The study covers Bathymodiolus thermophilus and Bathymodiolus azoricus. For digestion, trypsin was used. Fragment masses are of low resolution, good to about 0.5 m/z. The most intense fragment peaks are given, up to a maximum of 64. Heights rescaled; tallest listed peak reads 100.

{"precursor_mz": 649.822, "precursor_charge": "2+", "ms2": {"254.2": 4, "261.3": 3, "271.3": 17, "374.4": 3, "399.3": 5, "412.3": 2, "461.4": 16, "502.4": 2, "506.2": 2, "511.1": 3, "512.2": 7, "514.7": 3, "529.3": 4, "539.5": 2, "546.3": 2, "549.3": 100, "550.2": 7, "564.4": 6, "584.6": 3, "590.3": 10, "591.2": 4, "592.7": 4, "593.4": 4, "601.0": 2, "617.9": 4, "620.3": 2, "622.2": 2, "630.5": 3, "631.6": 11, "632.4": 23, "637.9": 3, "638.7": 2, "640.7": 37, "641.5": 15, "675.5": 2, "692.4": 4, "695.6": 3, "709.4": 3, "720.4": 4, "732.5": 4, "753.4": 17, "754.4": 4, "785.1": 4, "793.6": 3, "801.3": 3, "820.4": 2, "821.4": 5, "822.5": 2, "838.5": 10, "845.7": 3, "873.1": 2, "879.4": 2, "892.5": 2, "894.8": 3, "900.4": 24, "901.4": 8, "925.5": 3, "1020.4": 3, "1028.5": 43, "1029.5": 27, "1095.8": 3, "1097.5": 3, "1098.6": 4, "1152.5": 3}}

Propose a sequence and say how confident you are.
NGVQFYESLNK
ID confidence: firm

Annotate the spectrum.
254.2 -> b3-17, 261.3 -> y2, 271.3 -> b3, 374.4 -> y3, 399.3 -> b4, 461.4 -> y4, 529.3 -> b5-17, 546.3 -> b5, 590.3 -> y5, 591.2 -> y5 isotope, 640.7 -> p-18^2, 692.4 -> b6-17, 709.4 -> b6, 753.4 -> y6, 754.4 -> y6 isotope, 820.4 -> b7-18, 821.4 -> b7-17, 822.5 -> b7-17 isotope, 838.5 -> b7, 900.4 -> y7, 901.4 -> y7 isotope, 925.5 -> b8, 1028.5 -> y8, 1029.5 -> y8 isotope, 1152.5 -> b10

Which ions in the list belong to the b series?
b3, b4, b5, b6, b7, b8 and b10.

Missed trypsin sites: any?
No.

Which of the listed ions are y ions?
y2, y3, y4, y5, y6, y7 and y8.